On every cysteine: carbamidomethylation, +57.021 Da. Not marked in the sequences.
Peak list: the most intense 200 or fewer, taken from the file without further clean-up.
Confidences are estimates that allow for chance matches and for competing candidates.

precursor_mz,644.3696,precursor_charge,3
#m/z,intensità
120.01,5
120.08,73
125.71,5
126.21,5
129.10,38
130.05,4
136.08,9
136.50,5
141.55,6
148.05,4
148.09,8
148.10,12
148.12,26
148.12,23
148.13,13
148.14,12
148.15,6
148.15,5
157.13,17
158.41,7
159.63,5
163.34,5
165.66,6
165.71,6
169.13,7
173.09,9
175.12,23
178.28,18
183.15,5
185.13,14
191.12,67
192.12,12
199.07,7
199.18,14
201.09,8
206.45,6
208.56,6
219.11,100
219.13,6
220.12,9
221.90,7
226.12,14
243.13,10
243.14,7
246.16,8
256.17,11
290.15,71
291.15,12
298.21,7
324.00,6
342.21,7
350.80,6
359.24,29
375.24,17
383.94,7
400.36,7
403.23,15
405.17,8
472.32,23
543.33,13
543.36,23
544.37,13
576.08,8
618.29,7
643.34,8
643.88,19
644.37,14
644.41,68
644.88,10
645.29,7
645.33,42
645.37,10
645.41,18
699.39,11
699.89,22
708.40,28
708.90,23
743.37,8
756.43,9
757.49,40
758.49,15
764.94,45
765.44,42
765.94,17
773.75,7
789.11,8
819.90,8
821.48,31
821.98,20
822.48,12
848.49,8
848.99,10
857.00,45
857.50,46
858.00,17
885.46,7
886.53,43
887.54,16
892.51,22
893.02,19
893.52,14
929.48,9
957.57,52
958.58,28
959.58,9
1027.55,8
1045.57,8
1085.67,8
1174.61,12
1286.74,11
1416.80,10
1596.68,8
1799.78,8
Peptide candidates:
1. FAALLESNKAELTAIIAR [0.99]
PTMs: none; Monoisotopic mass: 1930.0888 Da; Bond coverage: 15 of 17; Protein match: N-succinylglutamate 5-semialdehyde dehydrogenase (astD, P76217); Residues whose order the peaks leave open: S7-N8, L12-T13
Fragment ions:
120.08 → imm(F)
157.13 → int. AL-CO
173.09 → int. TA
175.12 → y1
185.13 → int. AL
191.12 → a2
192.12 → a2 13C
201.09 → int. AE
219.11 → b2
220.12 → b2 13C
243.13 → int. LE
243.14 → int. NK
246.16 → y2
256.17 → int. AAL
290.15 → b3
291.15 → b3 13C
298.21 → int. ALL
342.21 → y3-NH3
359.24 → y3
375.24 → a4
403.23 → b4
472.32 → y4
543.33 → y10(2+)
543.36 → y5
544.37 → y5 13C
644.37 → prec(3+)
699.39 → y13-H2O(2+)
708.40 → y13(2+)
708.90 → y13(2+) 13C
757.49 → y7
758.49 → y7 13C
764.94 → y14(2+)
765.44 → y14(2+) 13C
765.94 → y14(2+) 13C2
821.48 → y15(2+)
821.98 → y15(2+) 13C
822.48 → y15(2+) 13C2
848.49 → y16-NH3(2+)
848.99 → y16-NH3(2+) 13C
857.00 → y16(2+)
857.50 → y16(2+) 13C
858.00 → y16(2+) 13C2
886.53 → y8
887.54 → y8 13C
892.51 → y17(2+)
893.02 → y17(2+) 13C
893.52 → y17(2+) 13C2
957.57 → y9
958.58 → y9 13C
959.58 → y9 13C2
1027.55 → b10-H2O
1045.57 → b10
1085.67 → y10
1174.61 → b11
1286.74 → y12

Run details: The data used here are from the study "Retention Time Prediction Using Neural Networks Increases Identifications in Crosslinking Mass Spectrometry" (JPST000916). The material is from Escherichia coli. Sample conditions: material: Fanconi anaemia monoubiquitin ligase complex; extract: SCX fractionation; fraction: SCX 25 to 28. Enzyme used for proteolysis: trypsin. For these measurements the instrument was Q Exactive.